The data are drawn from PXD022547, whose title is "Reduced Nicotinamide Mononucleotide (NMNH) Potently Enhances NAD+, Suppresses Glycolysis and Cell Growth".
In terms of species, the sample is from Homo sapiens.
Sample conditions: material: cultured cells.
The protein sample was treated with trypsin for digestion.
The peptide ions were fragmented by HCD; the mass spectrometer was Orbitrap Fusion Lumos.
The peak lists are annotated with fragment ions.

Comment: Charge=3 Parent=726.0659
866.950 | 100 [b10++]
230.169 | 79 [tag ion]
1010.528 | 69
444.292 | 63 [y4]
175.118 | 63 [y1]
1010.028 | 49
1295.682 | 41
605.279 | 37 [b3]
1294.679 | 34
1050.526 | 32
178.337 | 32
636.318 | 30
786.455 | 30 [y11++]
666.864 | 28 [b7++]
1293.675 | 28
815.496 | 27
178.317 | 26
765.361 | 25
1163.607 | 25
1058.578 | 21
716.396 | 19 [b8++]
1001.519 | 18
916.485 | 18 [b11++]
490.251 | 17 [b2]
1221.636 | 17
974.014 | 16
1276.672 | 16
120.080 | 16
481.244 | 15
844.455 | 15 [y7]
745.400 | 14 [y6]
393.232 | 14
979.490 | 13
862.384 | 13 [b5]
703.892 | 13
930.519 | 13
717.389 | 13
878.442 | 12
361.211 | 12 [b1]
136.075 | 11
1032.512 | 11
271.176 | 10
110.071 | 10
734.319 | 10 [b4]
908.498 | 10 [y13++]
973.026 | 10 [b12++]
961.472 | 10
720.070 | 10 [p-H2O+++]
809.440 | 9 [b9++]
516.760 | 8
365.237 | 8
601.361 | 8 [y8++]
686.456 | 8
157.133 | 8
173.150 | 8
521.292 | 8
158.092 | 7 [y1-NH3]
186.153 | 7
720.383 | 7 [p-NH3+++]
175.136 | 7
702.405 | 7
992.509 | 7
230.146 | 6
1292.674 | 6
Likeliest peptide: [TMT6plex]-MEDEQLK[TMT6plex]VWDVIGR
ID confidence: almost certain, 99%
Not ruled out: none close
PTMs: a TMT 6/10/11-plex tag on the N-terminus and a TMT 6/10/11-plex tag on K7
Chemical formula: C91[13C]8H160N22[15N]2O28S
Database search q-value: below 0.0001
Protein: Copper chaperone for superoxide dismutase (CCS, O14618)
Species: Homo sapiens
Precursor neutral mass: 2175.176 Da